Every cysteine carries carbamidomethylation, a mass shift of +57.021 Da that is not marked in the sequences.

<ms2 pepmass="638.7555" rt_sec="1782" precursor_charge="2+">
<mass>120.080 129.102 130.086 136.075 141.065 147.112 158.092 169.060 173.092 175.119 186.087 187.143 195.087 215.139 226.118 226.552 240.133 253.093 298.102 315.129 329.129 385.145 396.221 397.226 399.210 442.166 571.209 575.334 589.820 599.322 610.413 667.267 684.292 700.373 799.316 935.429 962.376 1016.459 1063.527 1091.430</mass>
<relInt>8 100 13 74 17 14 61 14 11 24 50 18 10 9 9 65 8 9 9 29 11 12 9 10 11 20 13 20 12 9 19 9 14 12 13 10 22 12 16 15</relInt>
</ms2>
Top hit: NAEYDLEGHDN
Match confidence: very high, 99%
Competing matches: none
Formula: C52H73N15O23
Error: -3.1 ppm
Matched intensity: 45%
Cleavages seen: 7 of 10
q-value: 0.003
From protein: Large ribosomal subunit protein uL10 (rplJ, H9UF11)
Measured neutral mass: 1275.496 Da
Ion assignments:
136.075	Y immonium
158.092	a2
186.087	b2
315.129	b3
962.376	y8
442.166	y4
1091.430	y9
684.292	y6
169.060	b2-NH3
571.209	y5
799.316	y7
385.145	y3
195.087	internal GH
667.267	y6-NH3
253.093	internal HD
298.102	b3-NH3

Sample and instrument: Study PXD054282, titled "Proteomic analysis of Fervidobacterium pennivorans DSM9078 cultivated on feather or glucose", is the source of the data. The sample originates from Fervidobacterium pennivorans DSM 9078. Recorded for this sample: strain: DSM 9078; genome: CP003260. Protease used: trypsin. Instrument | Orbitrap Exploris 480.